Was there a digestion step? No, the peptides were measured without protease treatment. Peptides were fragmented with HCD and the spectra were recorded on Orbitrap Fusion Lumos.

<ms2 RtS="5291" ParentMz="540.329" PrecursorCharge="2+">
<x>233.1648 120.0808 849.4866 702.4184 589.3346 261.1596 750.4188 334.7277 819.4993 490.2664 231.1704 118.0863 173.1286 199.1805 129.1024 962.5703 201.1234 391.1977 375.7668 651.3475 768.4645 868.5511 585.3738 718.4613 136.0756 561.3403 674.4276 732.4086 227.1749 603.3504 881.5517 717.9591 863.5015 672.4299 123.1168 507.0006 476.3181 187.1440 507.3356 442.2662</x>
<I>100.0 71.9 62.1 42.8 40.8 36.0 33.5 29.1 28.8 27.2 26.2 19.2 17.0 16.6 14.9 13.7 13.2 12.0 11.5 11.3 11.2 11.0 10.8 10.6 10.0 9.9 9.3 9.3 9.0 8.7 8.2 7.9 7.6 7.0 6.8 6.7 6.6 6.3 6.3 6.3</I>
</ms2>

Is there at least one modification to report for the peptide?
None.

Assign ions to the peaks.
118.09 [y1], 231.17 [y2], 672.43 [y6], 819.50 [y7], 261.16 [b2], 651.35 [b5], 750.42 [b6], 849.49 [b7], 962.57 [b8], 732.41 [b6-H2O], 233.16 [a2], 391.20 [internal FDK], 442.27 [internal DKVV], 490.27 [internal FDKV], 120.08 [imm F]

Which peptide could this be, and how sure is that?
1) FLFDKVVIV | 99%

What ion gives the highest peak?
The peak at m/z 233.1648 is a2: the first 2 residues (FL), charge 1+, minus CO.

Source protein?
Guanine nucleotide exchange factor VAV2 (VAV2, P52735), residues 428 to 436.

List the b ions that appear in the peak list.
b2, b5, b6, b7 and b8.